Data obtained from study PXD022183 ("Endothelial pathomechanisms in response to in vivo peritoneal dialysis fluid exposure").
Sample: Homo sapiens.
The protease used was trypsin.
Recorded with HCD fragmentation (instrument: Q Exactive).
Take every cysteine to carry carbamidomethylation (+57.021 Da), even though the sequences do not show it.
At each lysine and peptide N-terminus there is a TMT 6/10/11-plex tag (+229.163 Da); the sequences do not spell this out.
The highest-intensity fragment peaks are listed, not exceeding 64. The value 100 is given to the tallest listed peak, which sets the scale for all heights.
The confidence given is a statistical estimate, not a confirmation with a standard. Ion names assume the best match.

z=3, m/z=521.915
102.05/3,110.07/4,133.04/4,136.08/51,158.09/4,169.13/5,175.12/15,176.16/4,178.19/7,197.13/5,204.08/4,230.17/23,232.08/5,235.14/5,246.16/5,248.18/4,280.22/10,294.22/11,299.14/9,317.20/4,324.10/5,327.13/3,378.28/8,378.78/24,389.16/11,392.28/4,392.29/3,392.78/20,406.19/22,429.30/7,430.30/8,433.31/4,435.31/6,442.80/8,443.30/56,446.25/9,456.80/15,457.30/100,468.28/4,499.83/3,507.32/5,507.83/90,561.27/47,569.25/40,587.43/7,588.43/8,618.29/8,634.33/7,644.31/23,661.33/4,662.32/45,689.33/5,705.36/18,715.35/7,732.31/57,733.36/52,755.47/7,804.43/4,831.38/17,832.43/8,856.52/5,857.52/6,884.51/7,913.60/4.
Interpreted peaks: y1 (175.12), y2 (246.16), y3 (406.19), y4 (569.25), y5 (732.31), y6 (831.38), b1 (317.20), b2 (446.25), b3 (561.27), b4 (662.32), b5 (733.36), b6 (832.43), y1-NH3 (158.09), y3-NH3 (389.16), b4-H2O (644.31), b5-H2O (715.35), a4 (634.33), a5 (705.36), a6 (804.43), internal CA-CO (204.08), internal CA (232.08), internal YY-CO (299.14), internal YC (324.10), internal YY (327.13), immonium E (102.05), immonium C(cam) (133.04), immonium Y (136.08), whole tag (230.17)
Top hit: SEDTAVYYCAR
Chance of being right: 99%
PTMs: only the fixed ones
Intensity explained: 51%
Cleavages seen: 10 of 10
Order not fixed by the main ion series: none